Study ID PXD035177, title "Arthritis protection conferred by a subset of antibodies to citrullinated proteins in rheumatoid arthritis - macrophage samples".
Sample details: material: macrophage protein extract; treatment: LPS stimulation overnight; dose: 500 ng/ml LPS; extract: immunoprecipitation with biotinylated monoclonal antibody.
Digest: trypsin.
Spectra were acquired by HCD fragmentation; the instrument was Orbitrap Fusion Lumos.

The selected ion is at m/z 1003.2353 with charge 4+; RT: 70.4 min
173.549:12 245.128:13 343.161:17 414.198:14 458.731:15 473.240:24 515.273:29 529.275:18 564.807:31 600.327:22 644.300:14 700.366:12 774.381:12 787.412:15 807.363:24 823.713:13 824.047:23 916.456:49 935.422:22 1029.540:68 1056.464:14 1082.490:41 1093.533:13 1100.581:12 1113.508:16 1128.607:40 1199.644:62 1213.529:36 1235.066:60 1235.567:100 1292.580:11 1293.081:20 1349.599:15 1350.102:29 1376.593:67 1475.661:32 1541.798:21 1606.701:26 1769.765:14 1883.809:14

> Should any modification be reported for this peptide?
Yes, report carbamidomethylation on C4.

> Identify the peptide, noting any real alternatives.
AAIC[Carbamidomethyl]SGKVEIVAINDPFIDLNYMVYMFQYDSTHGK (99%)

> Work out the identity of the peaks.
* 529.275 = y5
* 644.300 = y6
* 807.363 = y7
* 935.422 = y8
* 1082.490 = y9
* 1213.529 = y10
* 1376.593 = y11
* 1475.661 = y12
* 1606.701 = y13
* 1769.765 = y14
* 1883.809 = y15
* 1056.464 = y17++
* 1235.066 = y20++
* 823.713 = y20+++
* 1292.580 = y21++
* 1349.599 = y22++
* 787.412 = b8
* 916.456 = b9
* 458.731 = b9++
* 1029.540 = b10
* 515.273 = b10++
* 1128.607 = b11
* 564.807 = b11++
* 1199.644 = b12
* 600.327 = b12++
* 1541.798 = b15
* 245.128 = int PF
* 343.161 = int IND
* 414.198 = int AIND
* 473.240 = int DPFI
* 700.366 = int PFIDLN
* 824.047 = y20+++ 13C
* 1235.567 = y20++ 13C
* 1293.081 = y21++ 13C
* 1350.102 = y22++ 13C

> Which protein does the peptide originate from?
Glyceraldehyde-3-phosphate dehydrogenase (Gapdh, P16858), residues 19 to 53; it is shared, with other genes numbering 1.

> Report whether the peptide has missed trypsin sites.
1 altogether: after K7.

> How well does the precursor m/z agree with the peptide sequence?
theoretical_mz=1003.2348; error=+0.5 ppm.